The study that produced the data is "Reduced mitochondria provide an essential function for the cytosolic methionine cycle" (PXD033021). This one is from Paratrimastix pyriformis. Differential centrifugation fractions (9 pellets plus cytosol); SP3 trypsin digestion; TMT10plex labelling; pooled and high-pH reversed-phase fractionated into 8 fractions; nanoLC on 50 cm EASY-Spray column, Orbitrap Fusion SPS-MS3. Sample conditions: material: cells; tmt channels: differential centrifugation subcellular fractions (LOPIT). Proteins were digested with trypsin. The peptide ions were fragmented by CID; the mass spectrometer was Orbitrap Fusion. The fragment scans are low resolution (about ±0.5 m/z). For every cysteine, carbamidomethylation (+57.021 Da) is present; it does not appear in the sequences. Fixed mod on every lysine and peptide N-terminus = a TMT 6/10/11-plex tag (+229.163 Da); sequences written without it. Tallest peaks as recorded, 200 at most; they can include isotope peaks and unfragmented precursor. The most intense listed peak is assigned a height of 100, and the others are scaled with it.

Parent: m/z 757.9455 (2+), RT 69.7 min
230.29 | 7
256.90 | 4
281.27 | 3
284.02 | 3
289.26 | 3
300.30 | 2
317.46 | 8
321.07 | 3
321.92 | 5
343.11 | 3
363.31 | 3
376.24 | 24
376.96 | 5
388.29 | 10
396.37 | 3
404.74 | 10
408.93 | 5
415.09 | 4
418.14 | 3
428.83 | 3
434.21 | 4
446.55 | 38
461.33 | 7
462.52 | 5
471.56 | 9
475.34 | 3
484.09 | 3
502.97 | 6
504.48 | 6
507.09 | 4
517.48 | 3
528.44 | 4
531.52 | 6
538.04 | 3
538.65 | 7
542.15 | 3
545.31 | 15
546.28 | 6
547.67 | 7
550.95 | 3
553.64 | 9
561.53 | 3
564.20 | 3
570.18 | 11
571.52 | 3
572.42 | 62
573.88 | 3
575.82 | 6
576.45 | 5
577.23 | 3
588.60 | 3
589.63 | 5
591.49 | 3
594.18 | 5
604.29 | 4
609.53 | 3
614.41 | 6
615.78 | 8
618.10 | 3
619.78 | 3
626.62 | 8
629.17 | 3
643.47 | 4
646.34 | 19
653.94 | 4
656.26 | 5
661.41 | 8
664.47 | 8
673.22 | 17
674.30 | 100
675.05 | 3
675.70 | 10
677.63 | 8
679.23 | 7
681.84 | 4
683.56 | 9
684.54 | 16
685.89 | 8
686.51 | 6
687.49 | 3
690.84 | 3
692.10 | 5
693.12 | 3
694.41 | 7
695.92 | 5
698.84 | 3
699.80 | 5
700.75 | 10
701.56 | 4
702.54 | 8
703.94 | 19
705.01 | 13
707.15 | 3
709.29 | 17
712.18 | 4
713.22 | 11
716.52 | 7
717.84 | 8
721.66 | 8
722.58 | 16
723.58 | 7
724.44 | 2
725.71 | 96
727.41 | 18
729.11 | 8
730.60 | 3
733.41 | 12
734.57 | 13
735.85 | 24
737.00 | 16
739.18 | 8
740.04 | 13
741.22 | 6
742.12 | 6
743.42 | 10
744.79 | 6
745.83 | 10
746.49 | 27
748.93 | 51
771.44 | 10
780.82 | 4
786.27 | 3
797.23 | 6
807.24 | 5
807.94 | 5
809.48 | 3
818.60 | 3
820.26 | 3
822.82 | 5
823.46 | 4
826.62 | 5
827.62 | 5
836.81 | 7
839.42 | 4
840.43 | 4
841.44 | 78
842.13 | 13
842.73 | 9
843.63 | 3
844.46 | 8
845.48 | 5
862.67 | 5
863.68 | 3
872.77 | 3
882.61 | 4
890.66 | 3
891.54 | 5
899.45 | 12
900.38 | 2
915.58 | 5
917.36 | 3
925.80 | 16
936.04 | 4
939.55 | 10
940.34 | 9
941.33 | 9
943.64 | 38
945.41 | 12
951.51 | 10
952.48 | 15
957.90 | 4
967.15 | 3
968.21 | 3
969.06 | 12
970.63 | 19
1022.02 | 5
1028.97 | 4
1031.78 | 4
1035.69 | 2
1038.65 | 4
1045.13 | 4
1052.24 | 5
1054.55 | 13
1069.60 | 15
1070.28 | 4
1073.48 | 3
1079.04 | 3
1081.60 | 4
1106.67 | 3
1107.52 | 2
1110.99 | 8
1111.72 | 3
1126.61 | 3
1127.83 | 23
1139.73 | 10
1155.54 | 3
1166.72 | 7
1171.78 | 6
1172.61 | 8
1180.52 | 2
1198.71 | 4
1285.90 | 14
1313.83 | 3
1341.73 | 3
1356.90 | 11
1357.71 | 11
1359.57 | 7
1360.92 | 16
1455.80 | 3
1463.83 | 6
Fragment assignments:
| m/z | ion |
|---|---|
| 376.24 | y1 +K |
| 475.34 | y2 +V |
| 572.42 | y3 +P |
| 673.22 | y4 +T |
| 841.44 | y6 +PA |
| 970.63 | y7 +E |
| 1069.60 | y8 +V |
| 1198.71 | y9 +E |
| 446.55 | b2 +SE |
| 545.31 | b3 +V |
| 674.30 | b4 +E |
| 771.44 | b5 +P |
| 943.64 | b7 +AT |
| 1139.73 | b9 +PV |
| 727.41 | y5-NH3 |
| 952.48 | y7-H2O |
| 289.26 | a1 |
| 646.34 | a4 |
| 748.93 | precursor-H2O 2+ |
| 546.28 | b3 M+1 |
Proposed sequence: SEVEPATPVK, probability 99%
Mods: only the fixed ones; Precursor error: +0.5 ppm; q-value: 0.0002; Protein match: Uncharacterized protein (PAPYR_5406, A0ABQ8UI14); Residues: 253-262; Taxon: Paratrimastix pyriformis; Residues the ladder does not order: none